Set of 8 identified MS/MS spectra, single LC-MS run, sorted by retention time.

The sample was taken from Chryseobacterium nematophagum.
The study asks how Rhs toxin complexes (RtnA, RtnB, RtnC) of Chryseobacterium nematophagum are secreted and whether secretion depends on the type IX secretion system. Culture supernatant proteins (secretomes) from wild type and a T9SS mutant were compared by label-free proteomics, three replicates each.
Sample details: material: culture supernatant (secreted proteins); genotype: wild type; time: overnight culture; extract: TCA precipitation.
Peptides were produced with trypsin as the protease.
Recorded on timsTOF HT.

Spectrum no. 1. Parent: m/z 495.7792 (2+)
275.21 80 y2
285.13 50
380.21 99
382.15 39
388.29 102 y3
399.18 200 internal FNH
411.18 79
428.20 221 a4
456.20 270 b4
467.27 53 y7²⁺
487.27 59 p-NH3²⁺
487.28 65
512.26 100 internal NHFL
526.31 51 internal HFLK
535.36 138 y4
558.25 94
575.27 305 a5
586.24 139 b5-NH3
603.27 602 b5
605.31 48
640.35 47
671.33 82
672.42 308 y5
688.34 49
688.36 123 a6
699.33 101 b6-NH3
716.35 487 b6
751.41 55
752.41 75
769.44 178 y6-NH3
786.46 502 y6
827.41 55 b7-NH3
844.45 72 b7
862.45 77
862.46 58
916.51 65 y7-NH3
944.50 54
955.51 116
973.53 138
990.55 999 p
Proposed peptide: GFNHFLKK (very strong)
Modifications: none
Share of listed intensity explained: 81%
Neutral mass: 989.544 Da

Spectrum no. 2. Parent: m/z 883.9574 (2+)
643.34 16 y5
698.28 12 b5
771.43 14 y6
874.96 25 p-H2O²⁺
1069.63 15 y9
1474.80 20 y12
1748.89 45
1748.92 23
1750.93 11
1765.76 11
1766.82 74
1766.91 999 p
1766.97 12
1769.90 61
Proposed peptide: EYNQYLGKKPEIER (strong)
Modifications: none
Share of listed intensity explained: 82%
Neutral mass: 1765.900 Da

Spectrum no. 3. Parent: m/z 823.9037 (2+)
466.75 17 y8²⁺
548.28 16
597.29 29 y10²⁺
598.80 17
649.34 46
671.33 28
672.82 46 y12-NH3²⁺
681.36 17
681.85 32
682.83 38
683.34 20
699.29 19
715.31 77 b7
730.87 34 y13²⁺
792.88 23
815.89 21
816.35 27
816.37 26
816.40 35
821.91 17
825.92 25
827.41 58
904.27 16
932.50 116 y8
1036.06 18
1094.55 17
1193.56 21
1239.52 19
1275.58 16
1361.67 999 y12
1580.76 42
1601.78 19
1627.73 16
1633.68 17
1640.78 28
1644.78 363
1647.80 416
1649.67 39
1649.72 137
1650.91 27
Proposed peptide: DAVPANM[Oxidation]PYQQVAAR (strong)
Modifications: oxidation on M7
Share of listed intensity explained: 44%
Neutral mass: 1645.793 Da

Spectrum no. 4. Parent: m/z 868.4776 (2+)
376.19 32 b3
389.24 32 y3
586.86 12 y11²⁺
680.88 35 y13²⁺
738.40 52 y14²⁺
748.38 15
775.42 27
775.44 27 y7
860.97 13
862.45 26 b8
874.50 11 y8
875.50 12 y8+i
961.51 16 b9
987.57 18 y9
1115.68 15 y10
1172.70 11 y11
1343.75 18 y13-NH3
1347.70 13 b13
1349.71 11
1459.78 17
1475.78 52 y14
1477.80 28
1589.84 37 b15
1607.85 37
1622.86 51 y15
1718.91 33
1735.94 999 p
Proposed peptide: IFDMGGKLVNSGKLEK (very strong)
Modifications: none
Share of listed intensity explained: 89%
Neutral mass: 1734.941 Da

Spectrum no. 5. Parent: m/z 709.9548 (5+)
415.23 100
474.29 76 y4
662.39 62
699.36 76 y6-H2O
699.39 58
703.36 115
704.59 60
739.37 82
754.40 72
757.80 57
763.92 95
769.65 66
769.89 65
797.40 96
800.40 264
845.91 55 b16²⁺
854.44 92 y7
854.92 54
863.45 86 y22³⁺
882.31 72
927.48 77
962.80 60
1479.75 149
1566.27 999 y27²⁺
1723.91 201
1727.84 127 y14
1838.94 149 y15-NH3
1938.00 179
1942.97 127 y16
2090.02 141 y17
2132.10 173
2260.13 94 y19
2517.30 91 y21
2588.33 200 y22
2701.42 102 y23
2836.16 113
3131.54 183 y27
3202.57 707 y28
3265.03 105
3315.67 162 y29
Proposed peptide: ETLAGDEELAKELGFSKEEVEHLHHNEVEVK (strong)
Modifications: none
Share of listed intensity explained: 59%
Neutral mass: 3544.738 Da

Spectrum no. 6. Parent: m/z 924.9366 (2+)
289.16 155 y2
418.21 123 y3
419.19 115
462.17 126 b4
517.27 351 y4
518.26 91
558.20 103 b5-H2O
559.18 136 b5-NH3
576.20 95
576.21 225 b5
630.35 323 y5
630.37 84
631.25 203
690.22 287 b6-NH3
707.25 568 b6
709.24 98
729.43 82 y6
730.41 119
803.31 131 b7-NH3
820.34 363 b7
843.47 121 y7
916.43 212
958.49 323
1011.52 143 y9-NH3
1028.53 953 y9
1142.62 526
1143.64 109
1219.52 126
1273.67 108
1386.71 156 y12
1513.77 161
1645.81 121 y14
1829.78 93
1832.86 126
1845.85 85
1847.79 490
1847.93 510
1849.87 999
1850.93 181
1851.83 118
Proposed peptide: SDMQNMIANNVIVENR as its M+1 isotope (strong)
Modifications: none
Share of listed intensity explained: 47%
Neutral mass: 1847.859 Da (M+1 peak)

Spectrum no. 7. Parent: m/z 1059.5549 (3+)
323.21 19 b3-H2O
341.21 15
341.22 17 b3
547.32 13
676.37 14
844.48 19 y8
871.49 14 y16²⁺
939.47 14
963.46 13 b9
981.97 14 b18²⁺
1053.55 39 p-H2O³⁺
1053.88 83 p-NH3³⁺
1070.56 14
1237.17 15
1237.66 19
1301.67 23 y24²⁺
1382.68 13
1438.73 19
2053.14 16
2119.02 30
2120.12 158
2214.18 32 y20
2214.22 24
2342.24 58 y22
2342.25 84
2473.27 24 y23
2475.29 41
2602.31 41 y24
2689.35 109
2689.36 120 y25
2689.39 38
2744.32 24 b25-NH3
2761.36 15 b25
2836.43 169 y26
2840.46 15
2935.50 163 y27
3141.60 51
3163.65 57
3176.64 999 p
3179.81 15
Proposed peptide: QLVFSEMGAYATHNVSNIKLENNSIIVGK (strong)
Modifications: none
Share of listed intensity explained: 71%
Neutral mass: 3175.643 Da

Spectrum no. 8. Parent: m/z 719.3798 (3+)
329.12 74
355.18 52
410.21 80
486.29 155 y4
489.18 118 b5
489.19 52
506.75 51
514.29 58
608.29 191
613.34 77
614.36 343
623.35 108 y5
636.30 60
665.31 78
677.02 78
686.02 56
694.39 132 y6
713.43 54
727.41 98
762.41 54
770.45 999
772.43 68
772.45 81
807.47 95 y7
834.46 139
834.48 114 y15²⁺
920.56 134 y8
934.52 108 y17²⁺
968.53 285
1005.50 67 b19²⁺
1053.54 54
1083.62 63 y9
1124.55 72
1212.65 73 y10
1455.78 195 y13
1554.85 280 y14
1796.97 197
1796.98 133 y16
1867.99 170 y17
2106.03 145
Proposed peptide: AGC[Carbamidomethyl]AEIVTAAEYLIAHPEIK (very strong)
Modifications: carbamidomethylation on C3
Share of listed intensity explained: 36%
Neutral mass: 2155.118 Da